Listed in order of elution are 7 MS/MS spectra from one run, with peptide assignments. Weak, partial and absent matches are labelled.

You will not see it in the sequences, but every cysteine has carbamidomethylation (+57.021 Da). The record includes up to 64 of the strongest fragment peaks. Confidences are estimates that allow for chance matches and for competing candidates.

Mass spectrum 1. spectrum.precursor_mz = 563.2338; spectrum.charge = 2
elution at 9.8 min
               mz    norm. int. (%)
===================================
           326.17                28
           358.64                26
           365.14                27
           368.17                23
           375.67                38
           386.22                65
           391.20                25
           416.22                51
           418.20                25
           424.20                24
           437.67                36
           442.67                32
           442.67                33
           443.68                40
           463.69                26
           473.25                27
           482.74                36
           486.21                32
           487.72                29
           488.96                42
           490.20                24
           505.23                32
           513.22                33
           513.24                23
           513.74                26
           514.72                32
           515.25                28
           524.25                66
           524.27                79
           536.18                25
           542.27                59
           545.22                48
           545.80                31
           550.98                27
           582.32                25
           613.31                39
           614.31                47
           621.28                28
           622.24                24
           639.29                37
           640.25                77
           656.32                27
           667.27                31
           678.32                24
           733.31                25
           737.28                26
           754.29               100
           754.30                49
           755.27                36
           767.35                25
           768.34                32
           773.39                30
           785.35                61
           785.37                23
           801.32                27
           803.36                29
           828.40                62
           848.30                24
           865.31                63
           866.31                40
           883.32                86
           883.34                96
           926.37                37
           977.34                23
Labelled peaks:
754.29,y6
883.34,y7
640.25,y5
386.22,y3
865.31,y7-H2O
785.35,y7-H3PO4
542.27,y5-H3PO4
866.31,y7-NH3
486.21,b4
473.25,y4
656.32,y6-H3PO4
737.28,y6-NH3
490.20,y8-NH3++
622.24,y5-H2O
Suggested sequence: EIENS(+79.97)SPNR (85%); EIENSS(+79.97)PNR (15%)
The peaks do not settle the modification site.
Precursor neutral mass: 1124.453 Da

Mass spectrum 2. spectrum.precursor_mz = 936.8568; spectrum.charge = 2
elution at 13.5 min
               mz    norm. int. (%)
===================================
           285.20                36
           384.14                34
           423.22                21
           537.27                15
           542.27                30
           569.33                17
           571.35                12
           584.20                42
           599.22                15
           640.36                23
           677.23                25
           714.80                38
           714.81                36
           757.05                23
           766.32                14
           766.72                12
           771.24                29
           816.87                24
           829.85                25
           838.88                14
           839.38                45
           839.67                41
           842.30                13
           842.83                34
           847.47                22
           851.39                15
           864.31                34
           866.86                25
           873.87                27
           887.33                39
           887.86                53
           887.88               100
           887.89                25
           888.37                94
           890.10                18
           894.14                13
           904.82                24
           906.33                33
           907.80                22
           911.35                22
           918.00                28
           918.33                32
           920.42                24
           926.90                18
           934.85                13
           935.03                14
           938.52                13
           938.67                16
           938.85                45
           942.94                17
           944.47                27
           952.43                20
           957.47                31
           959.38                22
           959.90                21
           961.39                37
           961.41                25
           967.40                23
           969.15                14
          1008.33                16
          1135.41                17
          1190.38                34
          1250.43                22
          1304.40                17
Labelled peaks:
888.37,p-H3PO4++ isotope
887.86,p-H3PO4++
285.20,b2
906.33,y7
967.40,b8
423.22,y3
537.27,y4
Suggested sequence: RKPSTS(+79.97)DDSDS(+79.97)NFEK (25%); RKPSTS(+79.97)DDS(+79.97)DSNFEK (25%); RKPS(+79.97)TSDDS(+79.97)DSNFEK (15%); RKPS(+79.97)TSDDSDS(+79.97)NFEK (15%)
The peaks do not settle the modification site.
Precursor neutral mass: 1871.699 Da

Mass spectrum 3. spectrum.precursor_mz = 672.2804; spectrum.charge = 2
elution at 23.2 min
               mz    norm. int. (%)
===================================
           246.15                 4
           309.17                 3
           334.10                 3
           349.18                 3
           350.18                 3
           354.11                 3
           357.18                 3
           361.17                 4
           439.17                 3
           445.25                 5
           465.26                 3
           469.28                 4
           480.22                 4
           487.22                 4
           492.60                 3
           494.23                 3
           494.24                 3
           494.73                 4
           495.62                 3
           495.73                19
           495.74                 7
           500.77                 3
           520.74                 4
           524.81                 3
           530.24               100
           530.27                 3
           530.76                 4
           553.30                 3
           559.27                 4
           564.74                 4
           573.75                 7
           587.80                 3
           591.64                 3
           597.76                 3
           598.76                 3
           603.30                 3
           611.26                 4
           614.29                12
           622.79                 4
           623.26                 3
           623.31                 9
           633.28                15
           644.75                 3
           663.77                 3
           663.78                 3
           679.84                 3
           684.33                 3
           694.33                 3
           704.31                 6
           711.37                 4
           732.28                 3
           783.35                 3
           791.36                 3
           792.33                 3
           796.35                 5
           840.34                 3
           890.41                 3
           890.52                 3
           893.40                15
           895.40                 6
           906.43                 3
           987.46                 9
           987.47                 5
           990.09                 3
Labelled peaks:
530.24,y10-H3PO4++
495.73,y9++
893.40,y8
573.75,y11-H3PO4++
796.35,y7
611.26,y5
487.22,y9-NH3++
480.22,y4
349.18,y3
354.11,b3
663.77,p-NH3++
Suggested sequence: VSS(+79.97)PPNAMMSSR (95%); VS(+79.97)SPPNAMMSSR (5%)
The peaks do not settle the modification site.
Precursor neutral mass: 1342.546 Da

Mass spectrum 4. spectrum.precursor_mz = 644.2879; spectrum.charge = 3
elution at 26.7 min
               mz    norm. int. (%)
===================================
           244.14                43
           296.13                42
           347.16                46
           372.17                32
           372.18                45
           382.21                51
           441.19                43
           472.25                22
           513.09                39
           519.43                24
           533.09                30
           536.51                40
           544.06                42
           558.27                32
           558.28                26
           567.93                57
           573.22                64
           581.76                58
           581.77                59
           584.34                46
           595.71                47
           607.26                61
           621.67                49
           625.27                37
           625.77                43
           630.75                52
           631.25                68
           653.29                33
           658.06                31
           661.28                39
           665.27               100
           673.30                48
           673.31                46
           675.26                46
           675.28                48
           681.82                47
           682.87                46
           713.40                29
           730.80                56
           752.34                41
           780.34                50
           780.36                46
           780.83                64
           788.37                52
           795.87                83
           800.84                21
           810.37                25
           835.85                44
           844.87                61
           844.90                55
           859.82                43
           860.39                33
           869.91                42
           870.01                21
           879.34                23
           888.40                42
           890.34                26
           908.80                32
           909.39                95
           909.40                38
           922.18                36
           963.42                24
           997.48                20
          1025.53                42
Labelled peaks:
665.27,y12-H2O++
909.39,y16++
795.87,y15-H3PO4++
631.25,y11++ isotope
573.22,y10-H2O++
844.87,y15++
581.76,y11-H3PO4++
730.80,y13++
630.75,y11++
780.34,y14++
681.82,y13-H3PO4++
584.34,b5
835.85,y15-H2O++
625.77,y12-H3PO4++ isotope
625.27,y12-H3PO4++
860.39,y16-H3PO4++
372.17,b3
810.37,y7
800.84,b14++
Suggested sequence: IEEVLSPEGS(+79.97)PSKS(+79.97)PSK (35%); IEEVLSPEGSPSKS(+79.97)PS(+79.97)K (30%); IEEVLSPEGSPS(+79.97)KS(+79.97)PSK (15%); IEEVLSPEGS(+79.97)PS(+79.97)KSPSK (5%)
The peaks do not settle the modification site.
Precursor neutral mass: 1929.842 Da

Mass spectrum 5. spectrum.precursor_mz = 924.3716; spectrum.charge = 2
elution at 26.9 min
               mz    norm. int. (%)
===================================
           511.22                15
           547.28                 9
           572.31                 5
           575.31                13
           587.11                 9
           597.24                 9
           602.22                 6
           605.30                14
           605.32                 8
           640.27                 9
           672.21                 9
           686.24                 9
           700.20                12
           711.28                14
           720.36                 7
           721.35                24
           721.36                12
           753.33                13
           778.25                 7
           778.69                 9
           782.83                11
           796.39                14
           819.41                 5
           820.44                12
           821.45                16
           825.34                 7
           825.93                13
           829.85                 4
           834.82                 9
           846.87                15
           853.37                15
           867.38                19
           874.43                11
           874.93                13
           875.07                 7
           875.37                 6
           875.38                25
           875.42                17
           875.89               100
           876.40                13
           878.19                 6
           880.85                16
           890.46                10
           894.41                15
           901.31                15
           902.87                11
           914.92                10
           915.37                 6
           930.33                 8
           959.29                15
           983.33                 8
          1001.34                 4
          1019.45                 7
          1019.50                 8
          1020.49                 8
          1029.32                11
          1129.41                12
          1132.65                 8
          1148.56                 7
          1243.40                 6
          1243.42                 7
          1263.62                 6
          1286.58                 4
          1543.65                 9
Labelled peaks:
875.38,p-H3PO4++
880.85,y16++
700.20,b6
1029.32,b9
890.46,y9
587.11,b5
1543.65,y14
605.32,y6
1019.50,y10
1243.42,b11
720.36,y7
1148.56,y11
915.37,p-H2O++
602.22,b6-H3PO4
819.41,y8
Suggested sequence: SGCS(+79.97)DLEEAVDSGADKK (85%); S(+79.97)GCSDLEEAVDSGADKK (15%)
The peaks do not settle the modification site.
Precursor neutral mass: 1846.729 Da

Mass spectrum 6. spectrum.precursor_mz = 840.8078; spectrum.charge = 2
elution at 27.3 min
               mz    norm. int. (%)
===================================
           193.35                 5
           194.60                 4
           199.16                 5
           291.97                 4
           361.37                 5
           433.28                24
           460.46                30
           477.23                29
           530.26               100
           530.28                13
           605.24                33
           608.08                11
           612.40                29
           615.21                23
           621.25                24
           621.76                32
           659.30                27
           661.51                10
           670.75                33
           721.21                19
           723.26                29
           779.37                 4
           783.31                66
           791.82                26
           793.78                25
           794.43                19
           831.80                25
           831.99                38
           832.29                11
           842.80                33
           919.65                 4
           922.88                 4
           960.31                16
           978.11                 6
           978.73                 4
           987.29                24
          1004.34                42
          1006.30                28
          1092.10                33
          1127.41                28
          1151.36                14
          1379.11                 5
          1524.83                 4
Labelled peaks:
530.26,y4
621.76,y10-H3PO4++ isotope
1127.41,y8
659.30,y5
791.82,p-H3PO4++
831.80,p-H2O++
621.25,y10-H3PO4++
721.21,b6
1151.36,b9
832.29,p-NH3++
Suggested sequence: EPDPDS(+79.97)DWEPEER (90%)
Precursor neutral mass: 1679.601 Da

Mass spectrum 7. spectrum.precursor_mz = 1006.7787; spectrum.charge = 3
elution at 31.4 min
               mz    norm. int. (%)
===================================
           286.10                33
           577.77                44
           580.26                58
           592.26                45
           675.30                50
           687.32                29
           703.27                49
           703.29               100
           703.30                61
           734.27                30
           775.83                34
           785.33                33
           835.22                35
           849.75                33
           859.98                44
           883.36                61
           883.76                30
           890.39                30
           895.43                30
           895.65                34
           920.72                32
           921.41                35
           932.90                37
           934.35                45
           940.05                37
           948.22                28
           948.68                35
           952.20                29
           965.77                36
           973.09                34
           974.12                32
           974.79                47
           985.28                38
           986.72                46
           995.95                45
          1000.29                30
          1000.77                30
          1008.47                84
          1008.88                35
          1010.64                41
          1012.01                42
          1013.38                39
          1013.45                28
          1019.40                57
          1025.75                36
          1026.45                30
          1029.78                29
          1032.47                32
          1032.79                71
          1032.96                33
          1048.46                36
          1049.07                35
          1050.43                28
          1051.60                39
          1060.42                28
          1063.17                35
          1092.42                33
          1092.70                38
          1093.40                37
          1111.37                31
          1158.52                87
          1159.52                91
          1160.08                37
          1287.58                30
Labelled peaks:
703.29,b7
1158.52,y9
883.36,y14++
932.90,y15++
973.09,y26+++
974.12,p-H3PO4+++
1000.77,p-H2O+++
Suggested sequence: TSADAQEPASPVVSPQQS(+79.97)PPTS(+79.97)PHTWR (30%); TSADAQEPASPVVS(+79.97)PQQS(+79.97)PPTSPHTWR (10%); TSADAQEPASPVVS(+79.97)PQQSPPTS(+79.97)PHTWR (5%)
The peaks do not settle the modification site.
Precursor neutral mass: 3017.314 Da

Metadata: The sample is from Homo sapiens. Cleavage enzyme: trypsin.